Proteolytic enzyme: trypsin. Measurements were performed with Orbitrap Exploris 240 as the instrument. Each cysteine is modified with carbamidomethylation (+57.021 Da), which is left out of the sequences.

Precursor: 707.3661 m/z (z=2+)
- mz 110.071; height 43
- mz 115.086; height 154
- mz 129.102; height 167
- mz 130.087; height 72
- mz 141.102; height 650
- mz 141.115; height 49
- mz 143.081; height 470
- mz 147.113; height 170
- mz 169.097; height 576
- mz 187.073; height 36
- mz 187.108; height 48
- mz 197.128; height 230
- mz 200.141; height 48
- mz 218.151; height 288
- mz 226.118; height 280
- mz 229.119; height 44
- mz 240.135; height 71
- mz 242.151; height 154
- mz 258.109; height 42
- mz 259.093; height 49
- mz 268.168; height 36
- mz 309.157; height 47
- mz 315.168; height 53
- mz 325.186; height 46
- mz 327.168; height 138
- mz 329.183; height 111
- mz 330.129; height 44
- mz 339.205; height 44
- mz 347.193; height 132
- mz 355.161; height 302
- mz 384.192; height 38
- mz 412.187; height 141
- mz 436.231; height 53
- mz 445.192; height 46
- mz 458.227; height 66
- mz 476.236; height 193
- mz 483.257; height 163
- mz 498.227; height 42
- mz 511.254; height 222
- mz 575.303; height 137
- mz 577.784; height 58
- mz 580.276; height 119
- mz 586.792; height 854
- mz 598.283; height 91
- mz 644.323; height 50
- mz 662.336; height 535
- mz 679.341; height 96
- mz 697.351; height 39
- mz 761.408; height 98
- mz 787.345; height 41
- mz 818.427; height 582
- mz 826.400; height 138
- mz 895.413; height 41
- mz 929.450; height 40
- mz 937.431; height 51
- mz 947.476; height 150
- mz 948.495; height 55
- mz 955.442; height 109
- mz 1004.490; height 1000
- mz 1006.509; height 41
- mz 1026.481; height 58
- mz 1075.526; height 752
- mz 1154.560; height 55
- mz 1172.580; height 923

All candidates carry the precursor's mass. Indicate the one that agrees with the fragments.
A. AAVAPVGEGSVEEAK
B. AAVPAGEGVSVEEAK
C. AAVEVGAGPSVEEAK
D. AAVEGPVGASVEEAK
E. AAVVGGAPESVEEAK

The answer is B.

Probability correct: 99%
Peak annotations:
- 147.113: y1
- 218.151: y2
- 347.193: y3
- 476.236: y4
- 575.303: y5
- 662.336: y6
- 761.408: y7
- 818.427: y8
- 947.476: y9
- 1004.490: y10
- 1075.526: y11
- 1172.580: y12
- 586.792: y12^2+
- 143.081: b2
- 242.151: b3
- 339.205: b4
- 129.102: y1-18
- 130.087: y1-17
- 200.141: y2-18
- 329.183: y3-18
- 458.227: y4-18
- 644.323: y6-18
- 929.450: y9-18
- 1154.560: y12-18
- 577.784: y12-18^2+
- 115.086: a2
- 141.102: int PA-28
- 169.097: int PA
- 187.073: int GE
- 187.108: int VS
- 197.128: int VP
- 226.118: int PAG
- 229.119: int VE
- 258.109: int AGE
- 259.093: int EE
- 268.168: int AVP
- 325.186: int VPAG
- 330.129: int EEA
- 355.161: int PAGE
- 445.192: int SVEE
- 511.254: int PAGEGV